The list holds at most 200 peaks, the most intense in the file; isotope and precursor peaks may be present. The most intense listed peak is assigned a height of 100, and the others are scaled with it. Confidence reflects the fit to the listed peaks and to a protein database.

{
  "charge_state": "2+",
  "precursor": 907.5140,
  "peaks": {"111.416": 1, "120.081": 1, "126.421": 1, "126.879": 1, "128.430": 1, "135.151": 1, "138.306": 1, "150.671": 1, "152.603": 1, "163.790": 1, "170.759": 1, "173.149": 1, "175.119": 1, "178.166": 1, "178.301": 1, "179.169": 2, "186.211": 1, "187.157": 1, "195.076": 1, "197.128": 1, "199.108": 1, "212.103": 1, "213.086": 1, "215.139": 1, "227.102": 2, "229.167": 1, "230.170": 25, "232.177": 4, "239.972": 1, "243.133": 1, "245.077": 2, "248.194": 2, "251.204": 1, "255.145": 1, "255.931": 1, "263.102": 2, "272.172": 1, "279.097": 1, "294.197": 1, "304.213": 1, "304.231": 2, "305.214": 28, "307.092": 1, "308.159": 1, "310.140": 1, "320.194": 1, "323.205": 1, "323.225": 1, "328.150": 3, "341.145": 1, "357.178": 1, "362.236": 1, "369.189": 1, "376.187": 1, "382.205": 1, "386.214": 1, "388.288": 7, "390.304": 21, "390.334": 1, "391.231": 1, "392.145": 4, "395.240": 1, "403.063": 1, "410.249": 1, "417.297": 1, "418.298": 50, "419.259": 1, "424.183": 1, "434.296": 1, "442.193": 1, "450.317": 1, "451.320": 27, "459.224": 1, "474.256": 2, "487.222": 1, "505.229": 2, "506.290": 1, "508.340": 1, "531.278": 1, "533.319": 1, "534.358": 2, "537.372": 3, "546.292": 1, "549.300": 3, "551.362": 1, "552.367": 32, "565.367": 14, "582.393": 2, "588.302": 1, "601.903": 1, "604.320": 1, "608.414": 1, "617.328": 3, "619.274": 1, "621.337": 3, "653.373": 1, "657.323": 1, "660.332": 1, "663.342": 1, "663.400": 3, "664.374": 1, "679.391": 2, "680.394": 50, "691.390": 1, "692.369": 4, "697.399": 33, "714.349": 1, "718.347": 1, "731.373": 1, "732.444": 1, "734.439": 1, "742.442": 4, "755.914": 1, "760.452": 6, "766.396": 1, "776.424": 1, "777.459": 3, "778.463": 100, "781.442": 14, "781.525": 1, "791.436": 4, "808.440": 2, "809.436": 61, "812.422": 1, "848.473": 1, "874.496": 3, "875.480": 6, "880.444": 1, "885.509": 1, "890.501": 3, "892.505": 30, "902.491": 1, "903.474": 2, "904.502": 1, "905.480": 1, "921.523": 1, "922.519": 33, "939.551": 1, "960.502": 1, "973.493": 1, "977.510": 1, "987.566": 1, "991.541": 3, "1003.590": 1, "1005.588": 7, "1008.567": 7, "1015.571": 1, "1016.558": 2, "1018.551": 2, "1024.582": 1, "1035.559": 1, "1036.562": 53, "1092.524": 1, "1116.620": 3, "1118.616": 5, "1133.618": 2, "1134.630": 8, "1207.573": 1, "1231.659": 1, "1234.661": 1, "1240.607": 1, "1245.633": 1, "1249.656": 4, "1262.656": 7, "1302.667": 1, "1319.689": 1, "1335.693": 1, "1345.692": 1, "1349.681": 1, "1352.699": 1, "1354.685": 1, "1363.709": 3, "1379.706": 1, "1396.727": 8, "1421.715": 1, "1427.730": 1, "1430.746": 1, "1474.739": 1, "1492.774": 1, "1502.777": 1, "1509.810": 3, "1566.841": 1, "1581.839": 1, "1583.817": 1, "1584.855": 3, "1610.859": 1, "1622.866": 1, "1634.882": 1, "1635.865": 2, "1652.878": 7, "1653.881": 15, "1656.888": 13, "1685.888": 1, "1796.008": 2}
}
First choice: (+304.21)-LFDEINPETK(+304.21), confident
Monoisotopic mass: 1813.0119 Da
Explained intensity: 71%
Bonds covered: 9 of 9
From protein: Protein Z-dependent protease inhibitor (Serpina10, Q8R121)
Position in protein: 224-233
Residues whose order the peaks leave open: none
Annotation:
m/z 451.32: y1
m/z 552.37: y2
m/z 778.46: y4
m/z 892.51: y5
m/z 1005.59: y6
m/z 1134.63: y7
m/z 1249.66: y8
m/z 1396.73: y9
m/z 418.30: b1
m/z 565.37: b2
m/z 680.39: b3
m/z 809.44: b4
m/z 922.52: b5
m/z 1036.56: b6
m/z 1133.62: b7
m/z 1262.66: b8
m/z 1363.71: b9
m/z 434.30: y1-NH3
m/z 534.36: y2-H2O
m/z 663.40: y3-H2O
m/z 760.45: y4-H2O
m/z 874.50: y5-H2O
m/z 875.48: y5-NH3
m/z 1116.62: y7-H2O
m/z 1231.66: y8-H2O
m/z 1379.71: y9-NH3
m/z 904.50: b5-H2O
m/z 1018.55: b6-H2O
m/z 1245.63: b8-NH3
m/z 1345.69: b9-H2O
m/z 390.30: a1
m/z 537.37: a2
m/z 781.44: a4
m/z 1008.57: a6
m/z 1234.66: a8
m/z 199.11: int(PE-CO)
m/z 212.10: int(NP)
m/z 215.14: int(EI-CO)
m/z 227.10: int(PE)
m/z 243.13: int(EI)
m/z 245.08: int(DE)
m/z 263.10: int(FD)
m/z 310.14: int(PET-H2O)
m/z 328.15: int(PET)
m/z 341.15: int(NPE)
m/z 357.18: int(EIN)
m/z 392.15: int(FDE)
m/z 442.19: int(NPET)
m/z 505.23: int(FDEI)
m/z 120.08: F immonium
m/z 305.21: tag ion
m/z 135.15: reporter ion

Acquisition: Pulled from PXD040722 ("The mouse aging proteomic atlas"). The sample material stems from Mus musculus. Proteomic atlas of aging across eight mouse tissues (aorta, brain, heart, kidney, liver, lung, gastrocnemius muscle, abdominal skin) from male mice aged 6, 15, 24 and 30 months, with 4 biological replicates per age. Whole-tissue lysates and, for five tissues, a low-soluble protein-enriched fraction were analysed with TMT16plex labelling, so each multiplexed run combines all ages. Sample details: strain: C57BL/6J; genotype: wild type; mixed in run: ages 6, 15, 24 and 30 months. Digested with trypsin. Which instrument? Orbitrap Fusion Lumos.